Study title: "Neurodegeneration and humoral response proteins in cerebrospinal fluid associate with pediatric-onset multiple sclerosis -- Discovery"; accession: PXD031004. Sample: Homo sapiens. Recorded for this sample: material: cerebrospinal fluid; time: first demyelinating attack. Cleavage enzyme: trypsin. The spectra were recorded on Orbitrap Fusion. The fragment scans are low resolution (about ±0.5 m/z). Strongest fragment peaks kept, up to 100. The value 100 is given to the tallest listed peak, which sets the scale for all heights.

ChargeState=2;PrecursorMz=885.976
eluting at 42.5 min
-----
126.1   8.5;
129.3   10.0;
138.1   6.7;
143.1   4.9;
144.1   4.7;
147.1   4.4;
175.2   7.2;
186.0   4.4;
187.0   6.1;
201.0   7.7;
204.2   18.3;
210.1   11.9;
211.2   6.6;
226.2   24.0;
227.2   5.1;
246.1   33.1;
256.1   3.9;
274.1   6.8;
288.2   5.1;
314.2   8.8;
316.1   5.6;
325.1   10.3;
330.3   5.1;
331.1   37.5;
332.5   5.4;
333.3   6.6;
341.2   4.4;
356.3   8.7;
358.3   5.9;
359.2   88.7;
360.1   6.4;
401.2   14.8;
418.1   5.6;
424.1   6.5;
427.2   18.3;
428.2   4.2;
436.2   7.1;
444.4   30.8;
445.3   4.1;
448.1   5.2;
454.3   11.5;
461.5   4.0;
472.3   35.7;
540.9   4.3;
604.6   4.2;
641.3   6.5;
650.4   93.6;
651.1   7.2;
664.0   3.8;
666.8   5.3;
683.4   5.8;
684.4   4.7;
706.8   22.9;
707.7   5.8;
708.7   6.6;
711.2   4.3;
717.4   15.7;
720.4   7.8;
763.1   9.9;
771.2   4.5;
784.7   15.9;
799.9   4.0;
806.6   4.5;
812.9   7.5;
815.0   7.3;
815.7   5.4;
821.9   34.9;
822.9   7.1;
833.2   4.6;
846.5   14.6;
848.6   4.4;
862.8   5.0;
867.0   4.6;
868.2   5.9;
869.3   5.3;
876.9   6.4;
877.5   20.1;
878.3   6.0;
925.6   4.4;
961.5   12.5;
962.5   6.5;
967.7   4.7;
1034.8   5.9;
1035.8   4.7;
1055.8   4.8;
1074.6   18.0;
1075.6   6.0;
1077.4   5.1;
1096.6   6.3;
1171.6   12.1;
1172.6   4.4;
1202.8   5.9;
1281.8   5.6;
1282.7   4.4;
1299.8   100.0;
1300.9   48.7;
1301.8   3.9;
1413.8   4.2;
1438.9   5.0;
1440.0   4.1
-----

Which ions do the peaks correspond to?
147.1 y1 +K, 204.2 y2 +G, 333.3 y3 +E, 448.1 y4 +D, 717.4 y6 +LR, 846.5 y7 +E, 961.5 y8 +D, 1074.6 y9 +L, 1202.8 y10 +K, 1299.8 y11 +P, 650.4 y11++, 706.8 y12++ +L, 815.0 y14++ +CL, 143.1 b2 +AA, 246.1 b3 +C, 359.2 b4 +L, 472.3 b5 +L, 925.6 b9, 1438.9 b13, 784.7 b14++ +E, 129.3 y1-H2O, 1281.8 y11-H2O, 126.1 b2-NH3, 341.2 b4-H2O, 454.3 b5-H2O, 444.4 a5, 360.1 b4 isotope, 962.5 y8 isotope, 1075.6 y9 isotope, 1300.9 y11 isotope, 1440.0 b13 isotope

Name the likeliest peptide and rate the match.
AACLLPKLDELRDEGK
Chance of being right: 99%
Other candidates: -

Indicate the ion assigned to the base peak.
m/z 1299.8 is due to y11, that is, the last 11 residues (PKLDELRDEGK), charge 1+.